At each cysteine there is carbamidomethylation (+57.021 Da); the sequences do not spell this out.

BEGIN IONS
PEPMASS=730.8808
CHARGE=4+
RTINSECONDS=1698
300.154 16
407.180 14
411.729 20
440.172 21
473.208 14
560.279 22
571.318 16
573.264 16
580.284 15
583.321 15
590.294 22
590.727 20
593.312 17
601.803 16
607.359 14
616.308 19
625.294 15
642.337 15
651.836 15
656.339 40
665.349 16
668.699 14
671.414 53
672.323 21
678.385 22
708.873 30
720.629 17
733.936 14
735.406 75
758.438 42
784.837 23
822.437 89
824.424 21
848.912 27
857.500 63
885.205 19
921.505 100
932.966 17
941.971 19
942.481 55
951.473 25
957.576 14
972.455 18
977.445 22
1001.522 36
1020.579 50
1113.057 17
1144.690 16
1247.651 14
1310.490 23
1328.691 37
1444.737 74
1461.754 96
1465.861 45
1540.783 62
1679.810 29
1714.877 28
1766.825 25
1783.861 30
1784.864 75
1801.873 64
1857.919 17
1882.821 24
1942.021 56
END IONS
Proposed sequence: EKTGPM[+15.9949]KEINLAPDSSSVVVSGLM[+15.9949]VATK, probability 90%
Chemical formula: C124H214N32O44S2
Monoisotopic mass: 2919.4933 Da
Error: +0.3 ppm
Intensity explained: 41%
Cleavages seen: 8 of 27
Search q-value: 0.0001
Protein: Fibronectin (FN1, P02751)
Protein positions: 1851-1878
Matched peaks: 411.729 (y8²⁺) | 656.339 (b12-NH3²⁺) | 671.414 (y7-CH4SO) | 678.385 (y6) | 735.406 (y7) | 758.438 (y8-CH4SO) | 822.437 (y8) | 848.912 (b16-H2O²⁺) | 921.505 (y9) | 941.971 (b18-H2O²⁺) | 1020.579 (y10) | 1113.057 (b22-H2O²⁺) | 1328.691 (b12) | 1540.783 (b14) | 1783.861 (b17-H2O) | 1784.864 (b17-NH3) | 1801.873 (b17)

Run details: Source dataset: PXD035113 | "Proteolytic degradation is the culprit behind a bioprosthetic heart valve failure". Sample origin: Homo sapiens. Protease used: trypsin. Tandem mass spectra were obtained on maXis.